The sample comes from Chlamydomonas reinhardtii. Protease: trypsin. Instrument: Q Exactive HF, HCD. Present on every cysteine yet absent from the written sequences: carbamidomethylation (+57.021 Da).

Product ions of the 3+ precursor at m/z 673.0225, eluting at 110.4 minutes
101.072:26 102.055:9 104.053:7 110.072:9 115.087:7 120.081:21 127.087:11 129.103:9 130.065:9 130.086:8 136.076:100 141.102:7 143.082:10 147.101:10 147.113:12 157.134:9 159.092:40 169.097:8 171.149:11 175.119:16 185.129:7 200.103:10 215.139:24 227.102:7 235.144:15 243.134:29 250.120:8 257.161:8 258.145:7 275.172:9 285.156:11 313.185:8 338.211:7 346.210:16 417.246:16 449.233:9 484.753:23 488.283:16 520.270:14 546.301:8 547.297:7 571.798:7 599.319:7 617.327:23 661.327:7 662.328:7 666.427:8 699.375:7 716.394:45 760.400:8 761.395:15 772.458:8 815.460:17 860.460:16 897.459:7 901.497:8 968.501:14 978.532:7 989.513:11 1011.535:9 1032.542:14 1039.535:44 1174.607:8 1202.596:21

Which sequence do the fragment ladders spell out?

The precursor at m/z 673.0225 with charge 3+ has a neutral mass of 2016.046 Da.

y ions, from the C-terminus, starting at water plus a proton (19.018):
y1 147.113: +128.095 = K
y2 275.172: +128.059 = Q
y3 346.210: +71.038 = A
y4 417.246: +71.036 = A
y5 488.283: +71.037 = A
y6 617.327: +129.044 = E
y7 716.394: +99.067 = V
y8 815.460: +99.066 = V
y9 978.532: +163.072 = Y
Step from the last y ion to MH+: 1038.52 = an open gap

Take a proton (1.007) as the start and read the b series from the N-terminus:
b2 143.082: +142.075 = a mass that would fit A + A
b ion 897.459: +754.377 = an open gap
b ion 968.501: +71.042 = A
b ion 1039.535: +71.034 = A
b ion 1202.596: +163.061 = Y

Sequence with mass gaps: [142.075 Da][754.377 Da]AAYVVEAAAQK.

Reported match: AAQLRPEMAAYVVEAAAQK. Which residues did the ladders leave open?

- AA: calculated 142.074, observed 142.075
- QLRPEM: calculated 754.380, observed 754.377
Its calculated mass is 2016.046 Da, and the precursor gives 2016.046.

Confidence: firm
Peaks accounted for: 147.11 is y1 | 275.17 is y2 | 346.21 is y3 | 417.25 is y4 | 488.28 is y5 | 617.33 is y6 | 716.39 is y7 | 815.46 is y8 | 978.53 is y9 | 143.08 is b2 | 897.46 is b8 | 449.23 is b8^2 | 968.50 is b9 | 484.75 is b9^2 | 1039.54 is b10 | 520.27 is b10^2 | 1202.60 is b11 | 129.10 is y1-18 | 130.09 is y1-17 | 257.16 is y2-18 | 258.15 is y2-17 | 599.32 is y6-18 | 699.38 is y7-17 | 1032.54 is y10-17 | 115.09 is a2 | 1011.54 is a10 | 1174.61 is a11 | 200.10 is internal AQ | 227.10 is internal PE | 313.19 is internal AQL | 101.07 is Imm-Q | 102.06 is Imm-E | 104.05 is Imm-M | 136.08 is Imm-Y